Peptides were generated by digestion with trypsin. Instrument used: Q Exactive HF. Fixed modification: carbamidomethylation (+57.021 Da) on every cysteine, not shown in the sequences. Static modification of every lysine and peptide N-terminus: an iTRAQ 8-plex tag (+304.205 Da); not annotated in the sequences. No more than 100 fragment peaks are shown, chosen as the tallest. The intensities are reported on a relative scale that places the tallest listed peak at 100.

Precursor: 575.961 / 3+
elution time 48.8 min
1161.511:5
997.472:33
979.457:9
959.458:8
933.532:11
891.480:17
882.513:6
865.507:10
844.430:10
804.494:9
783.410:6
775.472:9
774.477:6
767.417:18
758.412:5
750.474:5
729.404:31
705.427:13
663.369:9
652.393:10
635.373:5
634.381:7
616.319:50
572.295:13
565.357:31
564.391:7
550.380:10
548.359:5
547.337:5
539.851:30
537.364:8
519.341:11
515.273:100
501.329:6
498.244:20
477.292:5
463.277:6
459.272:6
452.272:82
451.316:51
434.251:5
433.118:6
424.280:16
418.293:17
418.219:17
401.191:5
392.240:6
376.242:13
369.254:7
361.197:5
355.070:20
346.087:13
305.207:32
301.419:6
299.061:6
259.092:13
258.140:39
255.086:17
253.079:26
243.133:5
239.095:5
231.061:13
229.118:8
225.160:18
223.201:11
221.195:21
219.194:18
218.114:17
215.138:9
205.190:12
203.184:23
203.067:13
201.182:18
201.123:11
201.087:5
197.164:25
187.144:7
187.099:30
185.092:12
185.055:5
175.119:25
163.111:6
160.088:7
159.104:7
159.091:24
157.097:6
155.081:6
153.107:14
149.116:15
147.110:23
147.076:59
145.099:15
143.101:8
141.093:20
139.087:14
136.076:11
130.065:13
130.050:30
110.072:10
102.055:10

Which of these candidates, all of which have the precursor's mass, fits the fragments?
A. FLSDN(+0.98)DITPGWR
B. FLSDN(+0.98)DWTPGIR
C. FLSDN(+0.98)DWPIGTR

A; FLSDN(+0.98)DITPGWR. How many b and y ions does each candidate match? 15 for A, 10 for B and 10 for C.

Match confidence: 99%
Matched peaks:
  159.091 W immonium
  175.119 y1
  258.140 y4^2
  346.087 internal DN(+0.98)D
  361.197 y2
  401.191 y3-NH3
  418.219 y3
  424.280 a1
  433.118 internal SDN(+0.98)D
  452.272 b1
  498.244 y4-NH3
  515.273 y4
  537.364 a2
  565.357 b2
  616.319 y5
  634.381 b3-H2O
  652.393 b3
  729.404 y6
  767.417 b4
  844.430 y7
  959.458 y8
  979.457 b6-H2O
  997.472 b6
  1161.511 y10